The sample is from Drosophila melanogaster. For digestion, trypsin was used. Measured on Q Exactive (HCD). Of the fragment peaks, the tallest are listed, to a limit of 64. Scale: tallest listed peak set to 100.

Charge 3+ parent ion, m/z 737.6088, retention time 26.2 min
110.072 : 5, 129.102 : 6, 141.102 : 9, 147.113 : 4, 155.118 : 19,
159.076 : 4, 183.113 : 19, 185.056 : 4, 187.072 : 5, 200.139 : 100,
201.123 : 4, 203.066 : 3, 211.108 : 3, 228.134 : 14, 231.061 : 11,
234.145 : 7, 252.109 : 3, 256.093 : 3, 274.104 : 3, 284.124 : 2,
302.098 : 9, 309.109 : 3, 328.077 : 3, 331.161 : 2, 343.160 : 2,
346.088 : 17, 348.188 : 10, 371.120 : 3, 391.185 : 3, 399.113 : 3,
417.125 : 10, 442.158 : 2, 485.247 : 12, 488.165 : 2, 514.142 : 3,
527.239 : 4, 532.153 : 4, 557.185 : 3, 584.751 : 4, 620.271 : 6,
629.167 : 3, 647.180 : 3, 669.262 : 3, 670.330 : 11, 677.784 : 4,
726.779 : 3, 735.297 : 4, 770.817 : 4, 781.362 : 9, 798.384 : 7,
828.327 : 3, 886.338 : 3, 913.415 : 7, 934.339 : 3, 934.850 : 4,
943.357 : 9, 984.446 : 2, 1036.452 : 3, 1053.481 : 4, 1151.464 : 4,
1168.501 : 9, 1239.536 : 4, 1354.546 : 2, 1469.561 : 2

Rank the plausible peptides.
NIDDDADDADS[Phospho]ADQGQHNSK [confident]

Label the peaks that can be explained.
- y1 +K, 147.113
- y2 +S, 234.145
- y3 +N, 348.188
- y4 +H, 485.247
- y6 +GQ, 670.330
- y7 +Q, 798.384
- y8 +D, 913.415
- y9 +A, 984.446
- y10 +S[Phospho], 1151.464
- y12++ +AD, 669.262
- y13++ +D, 726.779
- b2 +NI, 228.134
- b3 +D, 343.160
- y1-H2O, 129.102
- y3-NH3, 331.161
- y7-NH3, 781.362
- y7-NH3++, 391.185
- y10-H3PO4, 1053.481
- y10-H3PO4++, 527.239
- y11-H3PO4, 1168.501
- y11-H3PO4++, 584.751
- y12-H3PO4, 1239.536
- y12-H3PO4++, 620.271
- y13-H3PO4, 1354.546
- y13-H3PO4++, 677.784
- y14-H3PO4++, 735.297
- y15-H3PO4++, 770.817
- y16-H3PO4++, 828.327
- y18-H3PO4++, 943.357
- b2-NH3, 211.108
- a2, 200.139
- int. DA-CO, 159.076
- int. DA, 187.072
- int. DD-CO, 203.066
- int. DD, 231.061
- int. HN, 252.109
- int. DDA, 302.098
- int. DDD, 346.088
- int. DDDA, 417.125
- imm(H), 110.072

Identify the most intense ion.
The identity of the m/z 200.139 peak is a2: the first 2 residues (NI), charge 1+, minus CO.

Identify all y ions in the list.
y1, y2, y3, y4, y6, y7, y8, y9, y10, y12 and y13.

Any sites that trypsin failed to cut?
No site was missed.